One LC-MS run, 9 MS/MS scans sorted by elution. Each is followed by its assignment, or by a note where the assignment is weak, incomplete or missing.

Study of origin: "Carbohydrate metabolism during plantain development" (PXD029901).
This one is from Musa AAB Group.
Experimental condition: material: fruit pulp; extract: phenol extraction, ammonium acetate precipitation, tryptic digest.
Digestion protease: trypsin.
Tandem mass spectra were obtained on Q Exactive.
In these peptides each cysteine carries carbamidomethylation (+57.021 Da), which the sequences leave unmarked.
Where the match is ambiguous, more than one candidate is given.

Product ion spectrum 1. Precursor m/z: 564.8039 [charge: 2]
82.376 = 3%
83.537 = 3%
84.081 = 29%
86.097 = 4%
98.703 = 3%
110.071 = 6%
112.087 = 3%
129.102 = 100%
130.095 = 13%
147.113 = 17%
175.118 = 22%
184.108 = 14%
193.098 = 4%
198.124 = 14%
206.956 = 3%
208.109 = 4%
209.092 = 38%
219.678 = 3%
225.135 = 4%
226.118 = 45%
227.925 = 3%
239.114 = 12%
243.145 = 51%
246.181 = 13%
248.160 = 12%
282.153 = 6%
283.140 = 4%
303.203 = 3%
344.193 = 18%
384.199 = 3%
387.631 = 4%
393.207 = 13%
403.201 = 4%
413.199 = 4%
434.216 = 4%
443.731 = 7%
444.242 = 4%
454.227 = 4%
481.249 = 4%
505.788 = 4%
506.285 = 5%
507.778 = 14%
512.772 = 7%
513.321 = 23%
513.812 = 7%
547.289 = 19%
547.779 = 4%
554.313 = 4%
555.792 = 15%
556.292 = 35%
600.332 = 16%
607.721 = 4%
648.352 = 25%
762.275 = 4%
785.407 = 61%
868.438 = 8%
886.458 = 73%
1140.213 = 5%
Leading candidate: NKTHTLCVR 85%
Calculated monoisotopic mass: 1127.5870 Da; Precursor error: +5.6 ppm; Cleavages seen: 6 of 8; Neutral mass: 1127.593 Da
Annotation:
84.08 → imm. K-NH3
86.10 → imm. L/I
110.07 → imm. H
112.09 → imm. R-NH3
175.12 → y1
225.14 → b2-H2O
226.12 → b2-NH3
239.11 → int TH
243.15 → b2
283.14 → b5-NH3^2
344.19 → b3
384.20 → y6-H2O^2
393.21 → y6^2
434.22 → y3
443.73 → y7^2
481.25 → b4
507.78 → y8^2
555.79 → prec-H2O^2
556.29 → prec-NH3^2
648.35 → y5
785.41 → y6
868.44 → y7-H2O
886.46 → y7

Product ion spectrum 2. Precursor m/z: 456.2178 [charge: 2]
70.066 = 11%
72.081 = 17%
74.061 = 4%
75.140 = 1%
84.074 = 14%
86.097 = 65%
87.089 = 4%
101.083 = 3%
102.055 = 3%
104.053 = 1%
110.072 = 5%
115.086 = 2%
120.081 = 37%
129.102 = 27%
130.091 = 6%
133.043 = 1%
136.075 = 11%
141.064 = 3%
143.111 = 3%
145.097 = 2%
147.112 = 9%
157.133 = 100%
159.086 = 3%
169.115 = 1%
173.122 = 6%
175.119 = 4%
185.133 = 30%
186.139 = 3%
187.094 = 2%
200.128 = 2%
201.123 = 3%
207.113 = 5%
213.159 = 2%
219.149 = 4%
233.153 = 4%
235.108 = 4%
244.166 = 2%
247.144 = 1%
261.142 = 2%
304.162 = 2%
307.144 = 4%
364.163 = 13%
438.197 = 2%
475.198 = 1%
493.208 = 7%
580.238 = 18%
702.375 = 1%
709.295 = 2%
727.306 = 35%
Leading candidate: AIFSEGCK 99%
Calculated monoisotopic mass: 910.4219 Da; Precursor error: -0.9 ppm; Cleavages seen: 6 of 7; Neutral mass: 910.421 Da
Annotation:
86.10 → imm. L/I
102.06 → imm. E
120.08 → imm. F
129.10 → y1-H2O
133.04 → imm. C(cam)
147.11 → y1
157.13 → a2
207.11 → int FS-CO
235.11 → int FS
307.14 → y2
364.16 → y3
475.20 → y4-H2O
493.21 → y4
580.24 → y5
709.30 → y6-H2O
727.31 → y6

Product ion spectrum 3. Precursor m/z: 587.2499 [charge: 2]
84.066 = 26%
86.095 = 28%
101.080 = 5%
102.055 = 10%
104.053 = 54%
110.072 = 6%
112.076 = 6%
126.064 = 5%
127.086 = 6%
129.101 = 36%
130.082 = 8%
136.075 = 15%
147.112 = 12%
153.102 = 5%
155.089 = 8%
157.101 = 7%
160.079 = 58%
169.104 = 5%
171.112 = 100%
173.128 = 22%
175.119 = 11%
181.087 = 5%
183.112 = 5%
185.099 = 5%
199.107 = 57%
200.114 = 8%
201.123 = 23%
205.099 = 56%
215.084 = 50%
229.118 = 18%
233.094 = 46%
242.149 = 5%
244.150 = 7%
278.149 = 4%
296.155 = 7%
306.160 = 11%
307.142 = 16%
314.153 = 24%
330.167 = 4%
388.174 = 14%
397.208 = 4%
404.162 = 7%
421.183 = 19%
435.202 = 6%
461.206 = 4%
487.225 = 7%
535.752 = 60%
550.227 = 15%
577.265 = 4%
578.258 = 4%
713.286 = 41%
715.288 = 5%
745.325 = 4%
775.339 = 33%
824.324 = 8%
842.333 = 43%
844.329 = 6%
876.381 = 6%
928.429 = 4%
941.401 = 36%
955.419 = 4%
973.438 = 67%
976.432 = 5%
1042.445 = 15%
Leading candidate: MTVEYENCK 99%
Calculated monoisotopic mass: 1172.4842 Da; Precursor error: +0.9 ppm; Cleavages seen: 8 of 8; Neutral mass: 1172.485 Da
Annotation:
102.06 → imm. E
104.05 → imm. M
129.10 → y1-H2O
136.08 → imm. Y
147.11 → y1
205.10 → a2
215.08 → b2-H2O
233.09 → b2
307.14 → y2
314.15 → b3-H2O
330.17 → int TVE
404.16 → y3-NH3
421.18 → y3
461.21 → b4
550.23 → y4
713.29 → y5
824.32 → y6-H2O
842.33 → y6
941.40 → y7
1042.45 → y8
Likely interfering peptide: TPPTPQDEMR (2+), giving y1 175.12, b2 199.11, y2 306.16, b4 397.21, y3 435.20, y6 775.34, y7 876.38, y8 973.44

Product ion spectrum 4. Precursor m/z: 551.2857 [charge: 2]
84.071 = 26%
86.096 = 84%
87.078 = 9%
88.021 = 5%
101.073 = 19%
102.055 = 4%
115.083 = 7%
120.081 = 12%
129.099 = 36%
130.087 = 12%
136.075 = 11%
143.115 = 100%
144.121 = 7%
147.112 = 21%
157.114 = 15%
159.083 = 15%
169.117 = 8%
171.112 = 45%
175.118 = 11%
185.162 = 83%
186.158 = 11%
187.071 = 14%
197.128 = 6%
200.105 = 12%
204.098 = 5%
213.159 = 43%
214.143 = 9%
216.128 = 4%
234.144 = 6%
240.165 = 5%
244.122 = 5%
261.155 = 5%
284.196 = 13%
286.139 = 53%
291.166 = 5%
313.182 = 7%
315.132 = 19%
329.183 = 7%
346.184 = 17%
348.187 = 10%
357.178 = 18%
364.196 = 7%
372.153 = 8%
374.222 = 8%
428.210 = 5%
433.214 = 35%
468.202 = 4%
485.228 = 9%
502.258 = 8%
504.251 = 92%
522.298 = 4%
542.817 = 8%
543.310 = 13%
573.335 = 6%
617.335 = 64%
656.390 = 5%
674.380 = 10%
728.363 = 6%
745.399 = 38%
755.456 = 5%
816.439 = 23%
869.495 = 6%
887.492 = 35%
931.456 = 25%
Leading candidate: GIDAQIASGGGR 99%
Calculated monoisotopic mass: 1100.5574 Da; Precursor error: -0.5 ppm; Cleavages seen: 8 of 11; Neutral mass: 1100.557 Da
Annotation:
86.10 → imm. L/I
143.12 → a2
171.11 → b2
175.12 → y1
187.07 → int DA
200.11 → int AQ
286.14 → b3
329.18 → a4
346.18 → y4
357.18 → b4
364.20 → y8-H2O^2
428.21 → int IDAQ
433.21 → y5
504.25 → y6
617.34 → y7
728.36 → y8-NH3
745.40 → y8
931.46 → y10

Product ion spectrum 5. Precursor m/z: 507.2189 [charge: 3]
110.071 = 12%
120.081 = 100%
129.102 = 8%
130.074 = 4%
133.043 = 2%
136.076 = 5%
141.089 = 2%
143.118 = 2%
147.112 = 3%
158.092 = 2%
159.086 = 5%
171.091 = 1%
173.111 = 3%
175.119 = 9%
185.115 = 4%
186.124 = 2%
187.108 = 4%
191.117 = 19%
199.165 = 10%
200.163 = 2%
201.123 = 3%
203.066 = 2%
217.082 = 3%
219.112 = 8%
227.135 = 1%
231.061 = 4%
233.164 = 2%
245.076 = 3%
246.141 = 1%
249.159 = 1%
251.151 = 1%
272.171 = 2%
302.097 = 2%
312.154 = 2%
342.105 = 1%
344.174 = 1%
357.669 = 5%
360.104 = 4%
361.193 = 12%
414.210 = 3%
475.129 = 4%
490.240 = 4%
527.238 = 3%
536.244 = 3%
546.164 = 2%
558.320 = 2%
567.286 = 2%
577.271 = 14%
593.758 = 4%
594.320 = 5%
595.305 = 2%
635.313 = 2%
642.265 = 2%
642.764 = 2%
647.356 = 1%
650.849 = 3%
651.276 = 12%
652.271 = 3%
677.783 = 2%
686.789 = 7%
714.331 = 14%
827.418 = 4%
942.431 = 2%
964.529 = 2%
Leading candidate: FADDEDLHSEWR 99%
Calculated monoisotopic mass: 1518.6375 Da; Precursor error: -1.8 ppm; Cleavages seen: 11 of 11; From protein: Alpha-1,4 glucan phosphorylase (GSMUA_145150.1, A0A804IYT3); Neutral mass: 1518.635 Da
Annotation:
110.07 → imm. H
120.08 → imm. F
158.09 → y1-NH3
175.12 → y1
191.12 → a2
203.07 → int DD-CO
217.08 → int SE
219.11 → b2
231.06 → int DD
245.08 → int DE
251.15 → int LH
302.10 → int ADD
344.17 → y2-NH3
357.67 → y5^2
360.10 → int DDE
361.19 → y2
414.21 → y6^2
475.13 → int DDED
490.24 → y3
527.24 → y8-H2O^2
536.24 → y8^2
577.27 → y4
593.76 → y9^2
642.27 → y10-H2O^2
642.76 → y10-NH3^2
651.28 → y10^2
677.78 → y11-H2O^2
686.79 → y11^2
714.33 → y5
827.42 → y6
942.43 → y7

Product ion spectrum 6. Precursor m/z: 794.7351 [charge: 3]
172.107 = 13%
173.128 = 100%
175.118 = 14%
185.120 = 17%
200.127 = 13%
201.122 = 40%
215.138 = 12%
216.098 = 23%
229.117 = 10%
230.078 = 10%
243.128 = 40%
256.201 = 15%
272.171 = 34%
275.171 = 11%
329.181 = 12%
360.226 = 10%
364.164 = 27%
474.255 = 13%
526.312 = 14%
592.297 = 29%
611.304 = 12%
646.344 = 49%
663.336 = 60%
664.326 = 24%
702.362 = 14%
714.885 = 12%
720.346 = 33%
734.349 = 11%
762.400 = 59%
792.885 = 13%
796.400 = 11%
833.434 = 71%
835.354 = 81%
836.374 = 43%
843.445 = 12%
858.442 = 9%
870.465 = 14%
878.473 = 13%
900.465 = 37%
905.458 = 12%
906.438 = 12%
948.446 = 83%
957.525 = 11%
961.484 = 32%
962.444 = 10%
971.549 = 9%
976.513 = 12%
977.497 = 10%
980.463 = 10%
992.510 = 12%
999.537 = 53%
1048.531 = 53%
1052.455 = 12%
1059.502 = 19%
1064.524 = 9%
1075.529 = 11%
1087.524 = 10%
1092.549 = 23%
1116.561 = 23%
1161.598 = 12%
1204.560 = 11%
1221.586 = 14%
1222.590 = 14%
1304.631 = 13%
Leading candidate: QNPSHGTASVLELSQAVAETSGAK 90%
Calculated monoisotopic mass: 2381.1823 Da; Precursor error: +0.5 ppm; Cleavages seen: 10 of 23; Neutral mass: 2381.183 Da
Annotation:
201.12 → y2-NH3
216.10 → int SGA
275.17 → y3
329.18 → int LSQ
592.30 → y6
611.30 → b12^2
663.34 → y7
702.36 → y14^2
762.40 → y8
833.43 → y9
961.48 → y10
962.44 → b10-NH3
1048.53 → y11
1075.53 → b11-NH3
1092.55 → b11
1161.60 → y12
1204.56 → b12-NH3
1221.59 → b12
1222.59 → b12 iso1

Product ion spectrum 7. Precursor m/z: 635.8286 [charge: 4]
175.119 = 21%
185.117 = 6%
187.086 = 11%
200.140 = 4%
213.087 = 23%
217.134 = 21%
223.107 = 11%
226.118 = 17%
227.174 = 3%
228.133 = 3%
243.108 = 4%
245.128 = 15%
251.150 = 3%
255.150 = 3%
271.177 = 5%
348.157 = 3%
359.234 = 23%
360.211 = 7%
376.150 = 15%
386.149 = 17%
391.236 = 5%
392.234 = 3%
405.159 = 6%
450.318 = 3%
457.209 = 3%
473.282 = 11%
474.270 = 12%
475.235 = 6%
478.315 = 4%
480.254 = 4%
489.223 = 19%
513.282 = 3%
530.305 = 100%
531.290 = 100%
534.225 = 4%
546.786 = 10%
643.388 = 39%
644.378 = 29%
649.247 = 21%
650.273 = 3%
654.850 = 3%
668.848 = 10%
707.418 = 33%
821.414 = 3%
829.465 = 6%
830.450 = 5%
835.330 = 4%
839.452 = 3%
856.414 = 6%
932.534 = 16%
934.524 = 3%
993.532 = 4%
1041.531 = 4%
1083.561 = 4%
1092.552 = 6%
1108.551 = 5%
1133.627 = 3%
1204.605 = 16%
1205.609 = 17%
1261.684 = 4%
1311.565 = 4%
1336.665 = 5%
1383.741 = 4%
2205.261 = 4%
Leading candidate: KVHLSAAPQCPFPDYWLGNALR 99%
Calculated monoisotopic mass: 2539.2794 Da; Precursor error: +2.3 ppm; Cleavages seen: 11 of 21; Neutral mass: 2539.285 Da
Annotation:
175.12 → y1
213.09 → int PD
217.13 → int PF-CO
226.12 → int PQ
243.11 → int GNA
245.13 → int PF
251.15 → int HL
271.18 → y2-NH3
359.23 → y3
376.15 → int PDY
386.15 → int PQC
405.16 → int CPF
450.32 → a4
457.21 → int PFPD
473.28 → y4
478.32 → b4
513.28 → y5-NH3
530.31 → y5
546.79 → b10^2
643.39 → y6
668.85 → b12^2
707.42 → b7
829.47 → y7
856.41 → b15^2
932.53 → b9
1092.55 → b10
1204.61 → y10
1205.61 → y10 iso1
1336.67 → b12

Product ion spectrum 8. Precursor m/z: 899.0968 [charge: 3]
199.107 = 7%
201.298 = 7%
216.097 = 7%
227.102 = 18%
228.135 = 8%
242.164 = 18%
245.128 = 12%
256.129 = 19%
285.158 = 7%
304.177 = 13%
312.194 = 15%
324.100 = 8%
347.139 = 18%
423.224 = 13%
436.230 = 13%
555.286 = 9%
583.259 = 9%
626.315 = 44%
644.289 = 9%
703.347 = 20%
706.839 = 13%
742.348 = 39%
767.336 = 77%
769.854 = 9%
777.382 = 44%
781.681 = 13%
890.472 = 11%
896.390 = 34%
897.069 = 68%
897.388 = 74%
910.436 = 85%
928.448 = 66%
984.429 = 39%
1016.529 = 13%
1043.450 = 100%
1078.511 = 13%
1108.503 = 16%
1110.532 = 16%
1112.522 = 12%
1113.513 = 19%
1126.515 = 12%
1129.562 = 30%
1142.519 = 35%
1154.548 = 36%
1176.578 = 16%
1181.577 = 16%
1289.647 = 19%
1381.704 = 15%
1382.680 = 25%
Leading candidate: AYHEQLSVPEITNAVFEPSSMM(+15.99)AK 50% / AYHEQLSVPEITNAVFEPSSM(+15.99)MAK 35%
Neutral mass: 2694.269 Da
Annotation (top candidate):
199.11 → int PE-CO
216.10 → int TN
227.10 → int PE
583.26 → y5
626.32 → int PEITNA
703.35 → y7-CH4SO
742.35 → b6
767.34 → y7
777.38 → b14^2
896.39 → y8
910.44 → b8-H2O
928.45 → b8
1043.45 → y9
1142.52 → y10
1154.55 → b10

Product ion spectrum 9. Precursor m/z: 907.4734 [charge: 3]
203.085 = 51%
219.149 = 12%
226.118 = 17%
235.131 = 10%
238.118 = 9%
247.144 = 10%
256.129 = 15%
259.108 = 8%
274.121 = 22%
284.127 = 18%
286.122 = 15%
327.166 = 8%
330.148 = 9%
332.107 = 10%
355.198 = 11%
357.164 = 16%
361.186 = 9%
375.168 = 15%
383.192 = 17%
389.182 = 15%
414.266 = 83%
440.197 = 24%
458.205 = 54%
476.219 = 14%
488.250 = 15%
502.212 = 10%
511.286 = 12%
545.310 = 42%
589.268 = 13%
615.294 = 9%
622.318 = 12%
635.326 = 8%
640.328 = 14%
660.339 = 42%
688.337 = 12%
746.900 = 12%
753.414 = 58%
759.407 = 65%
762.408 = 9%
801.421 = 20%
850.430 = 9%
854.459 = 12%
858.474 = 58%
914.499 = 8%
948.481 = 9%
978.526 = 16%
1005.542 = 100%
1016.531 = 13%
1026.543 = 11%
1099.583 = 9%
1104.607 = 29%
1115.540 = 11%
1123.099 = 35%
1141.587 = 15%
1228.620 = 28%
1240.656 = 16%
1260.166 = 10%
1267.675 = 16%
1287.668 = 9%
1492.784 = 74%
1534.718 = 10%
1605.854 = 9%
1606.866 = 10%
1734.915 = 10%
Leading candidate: AMATTPADVKELPGAYVFVVDMPGLK 99%
Calculated monoisotopic mass: 2719.3965 Da; Precursor error: +0.7 ppm; Cleavages seen: 16 of 25; From protein: (wild Malaysian banana) hypothetical protein (GSMUA_324010.1, A0A804KYL6); Neutral mass: 2719.398 Da
Annotation:
203.09 → b2
219.15 → int VF-CO
226.12 → int PGA
247.14 → int VF
274.12 → b3
286.12 → int MPG
357.16 → b4-H2O
375.17 → b4
383.19 → int PADV
389.18 → int PGAY
414.27 → y4
458.21 → b5-H2O
476.22 → b5
488.25 → int PGAYV
511.29 → int PADVK
545.31 → y5
640.33 → int PADVKE
660.34 → y6
746.90 → y14^2
759.41 → y7
858.47 → y8
1005.54 → y9
1104.61 → y10
1115.54 → b11
1123.10 → y21^2
1228.62 → b12
1267.68 → y11
1287.67 → b25^2
1492.78 → y14
1605.85 → y15
1606.87 → y15 iso1
1734.92 → y16